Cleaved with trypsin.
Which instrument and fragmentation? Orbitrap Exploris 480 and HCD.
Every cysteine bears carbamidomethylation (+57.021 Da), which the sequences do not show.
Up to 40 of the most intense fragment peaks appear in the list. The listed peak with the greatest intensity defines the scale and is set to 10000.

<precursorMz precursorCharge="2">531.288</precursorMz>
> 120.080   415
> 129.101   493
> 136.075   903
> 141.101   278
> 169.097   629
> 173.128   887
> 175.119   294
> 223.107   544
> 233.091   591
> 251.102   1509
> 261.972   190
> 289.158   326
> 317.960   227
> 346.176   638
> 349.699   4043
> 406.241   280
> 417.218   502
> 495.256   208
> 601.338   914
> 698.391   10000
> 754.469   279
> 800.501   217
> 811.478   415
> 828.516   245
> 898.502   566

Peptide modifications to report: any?
No reportable modification.

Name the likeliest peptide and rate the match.
YSIPALQGGR, secure

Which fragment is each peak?
imm(Y) = 136.075; int PA-28 = 141.101; int PA = 169.097; y1 = 175.119; a2 = 223.107; b2-18 = 233.091; b2 = 251.102; y3 = 289.158; b3-18 = 346.176; y7^2 = 349.699; y8^2 = 406.241; y4 = 417.218; y6 = 601.338; y7 = 698.391; y8 = 811.478; y9 = 898.502

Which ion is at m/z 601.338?
m/z 601.338 represents y6, namely the last 6 residues (ALQGGR), charge 1+.

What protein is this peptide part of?
ATP-dependent RNA helicase laf-1 (laf-1, D0PV95), residues 260 to 269.